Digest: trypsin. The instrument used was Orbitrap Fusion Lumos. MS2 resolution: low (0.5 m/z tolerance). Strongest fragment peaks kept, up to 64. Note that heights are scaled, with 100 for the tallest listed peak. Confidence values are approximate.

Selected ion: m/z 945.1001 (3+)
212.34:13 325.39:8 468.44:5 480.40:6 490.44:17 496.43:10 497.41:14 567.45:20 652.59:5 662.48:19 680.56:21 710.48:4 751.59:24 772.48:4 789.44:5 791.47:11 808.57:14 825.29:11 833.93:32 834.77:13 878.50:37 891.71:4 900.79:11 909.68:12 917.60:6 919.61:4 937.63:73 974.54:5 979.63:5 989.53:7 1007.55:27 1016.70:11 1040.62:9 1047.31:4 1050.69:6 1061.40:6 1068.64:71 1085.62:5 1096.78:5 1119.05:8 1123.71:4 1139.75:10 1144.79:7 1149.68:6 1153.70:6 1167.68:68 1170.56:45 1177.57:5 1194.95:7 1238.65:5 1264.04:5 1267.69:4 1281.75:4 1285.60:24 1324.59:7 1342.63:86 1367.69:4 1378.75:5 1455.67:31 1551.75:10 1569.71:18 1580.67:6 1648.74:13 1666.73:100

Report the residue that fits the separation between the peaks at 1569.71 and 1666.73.
Spacing 97.02 -> proline (P), residue mass 97.05.

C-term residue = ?
The residue is arginine (R).

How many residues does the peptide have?
Number of residues: 26.

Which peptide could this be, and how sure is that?
STAVHALAGEMVPNLGDYESEGDWER
Assignment confidence: almost certain

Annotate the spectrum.
1666.73 y14 | 1342.63 y11 | 937.63 b10 | 1068.64 b11 | 1167.68 b12 | 1170.56 y9 | 878.50 y7 | 833.93 y14^2 | 1455.67 y12 | 1007.55 y8 | 1285.60 y10 | 751.59 b8 | 680.56 b7 | 567.45 b6 | 662.48 y5 or b7-18 | 1569.71 y13 | 490.44 y3 | 808.57 b9 | 1648.74 y14-18 | 909.68 a10 | 791.47 y6 | 1139.75 a12 | 1551.75 y13-18 | 496.43 b5 | 1040.62 a11 | 989.53 y8-18 | 1324.59 y11-18 | 1050.69 b11-18 | 1149.68 b12-18 | 1378.75 b14 | 468.44 a5 | 652.59 a7 | 919.61 b10-18 | 1267.69 y10-18

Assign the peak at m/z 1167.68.
The peak at m/z 1167.68 belongs to b12, i.e. the first 12 residues (STAVHALAGEMV), charge 1+.